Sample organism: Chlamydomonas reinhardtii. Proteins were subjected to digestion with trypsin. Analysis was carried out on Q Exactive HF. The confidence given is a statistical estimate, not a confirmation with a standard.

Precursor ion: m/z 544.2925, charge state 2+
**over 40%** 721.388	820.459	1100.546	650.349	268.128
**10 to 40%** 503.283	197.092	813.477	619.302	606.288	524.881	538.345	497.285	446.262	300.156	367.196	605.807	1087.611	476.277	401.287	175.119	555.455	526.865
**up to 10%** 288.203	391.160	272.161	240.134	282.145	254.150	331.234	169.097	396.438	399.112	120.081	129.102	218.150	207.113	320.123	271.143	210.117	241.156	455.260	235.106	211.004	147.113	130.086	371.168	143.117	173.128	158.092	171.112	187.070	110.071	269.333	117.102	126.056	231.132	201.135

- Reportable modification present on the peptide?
  Yes. Modification list: formylation on the N-terminus.

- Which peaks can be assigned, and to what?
  120.081 (immonium F), 126.056 (b1), 129.102 (y1-H2O), 130.086 (y1-NH3), 143.117 (int(AV-CO)), 147.113 (y1), 169.097 (a2), 171.112 (int(AV)), 197.092 (b2), 218.150 (y2), 240.134 (a3), 268.128 (b3), 300.156 (int(DIA)), 320.123 (int(FGD)), 331.234 (y3), 367.196 (b4), 391.160 (int(AFGD)), 446.262 (y4), 503.283 (y5), 650.349 (y6), 721.388 (y7), 820.459 (y8)

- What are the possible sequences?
  [Formyl]-PAAVAFGDIAK - 90%

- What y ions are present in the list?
  y1, y2, y3, y4, y5, y6, y7 and y8.